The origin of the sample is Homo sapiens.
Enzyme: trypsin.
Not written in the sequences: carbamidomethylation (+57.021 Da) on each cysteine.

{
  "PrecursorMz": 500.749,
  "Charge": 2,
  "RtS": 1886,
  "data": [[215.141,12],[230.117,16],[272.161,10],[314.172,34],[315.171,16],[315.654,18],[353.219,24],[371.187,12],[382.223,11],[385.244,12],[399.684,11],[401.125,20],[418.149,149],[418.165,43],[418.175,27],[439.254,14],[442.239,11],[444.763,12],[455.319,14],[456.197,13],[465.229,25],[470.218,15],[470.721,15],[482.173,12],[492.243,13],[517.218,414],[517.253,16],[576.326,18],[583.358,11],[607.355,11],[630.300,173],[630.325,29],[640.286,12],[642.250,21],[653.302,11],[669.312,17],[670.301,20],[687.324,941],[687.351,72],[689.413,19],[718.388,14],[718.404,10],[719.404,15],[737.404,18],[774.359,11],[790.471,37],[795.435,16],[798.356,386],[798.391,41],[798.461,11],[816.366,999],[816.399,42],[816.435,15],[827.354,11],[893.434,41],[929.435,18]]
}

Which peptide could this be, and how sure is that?
ALEGLVY[Phospho]R (0.99)

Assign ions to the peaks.
b3 (314.172), y4(2+) (315.654), y6-H2O(2+) (399.684), y2-NH3 (401.125), y2 (418.149), y7(2+) (465.229), y3 (517.218), y4 (630.300), y5-NH3 (670.301), y5 (687.324), y6-H2O (798.356), y6 (816.366)

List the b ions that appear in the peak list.
b3.

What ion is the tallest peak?
m/z 816.366 = y6; the last 6 residues (EGLVYR), charge 1+.